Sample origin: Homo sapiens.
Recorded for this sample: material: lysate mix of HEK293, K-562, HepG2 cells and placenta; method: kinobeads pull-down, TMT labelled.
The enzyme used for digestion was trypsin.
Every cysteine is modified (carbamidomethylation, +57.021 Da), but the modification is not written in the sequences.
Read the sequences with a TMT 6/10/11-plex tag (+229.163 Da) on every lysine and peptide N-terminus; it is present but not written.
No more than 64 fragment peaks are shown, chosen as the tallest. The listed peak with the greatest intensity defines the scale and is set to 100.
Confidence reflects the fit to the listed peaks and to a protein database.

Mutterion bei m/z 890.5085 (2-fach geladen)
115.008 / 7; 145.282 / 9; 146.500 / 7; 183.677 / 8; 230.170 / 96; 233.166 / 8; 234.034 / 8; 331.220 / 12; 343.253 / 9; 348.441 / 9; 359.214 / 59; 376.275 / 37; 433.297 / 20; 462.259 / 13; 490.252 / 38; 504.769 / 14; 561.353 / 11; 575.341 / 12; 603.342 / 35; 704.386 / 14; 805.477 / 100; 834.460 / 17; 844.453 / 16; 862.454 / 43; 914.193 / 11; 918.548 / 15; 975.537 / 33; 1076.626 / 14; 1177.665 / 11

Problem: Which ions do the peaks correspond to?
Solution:
230.170: cleaved tag
331.220: a1+
359.214: b1+
376.275: y1+
433.297: y2+
462.259: a2+
490.252: b2+
561.353: y3+
575.341: a3+
603.342: b3+
704.386: b4+
805.477: y5+
834.460: a6+
844.453: b6-H2O+
862.454: b6+
918.548: y6+
975.537: b7+
1076.626: y8+
1177.665: y9+

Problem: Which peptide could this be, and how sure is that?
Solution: EMLTGTLPFQGK, probability 99%

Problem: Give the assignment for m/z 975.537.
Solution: m/z 975.537 represents b7+, namely the first 7 residues (EMLTGTL), charge 1+.

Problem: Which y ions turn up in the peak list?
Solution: y1, y2, y3, y5, y6, y8 and y9.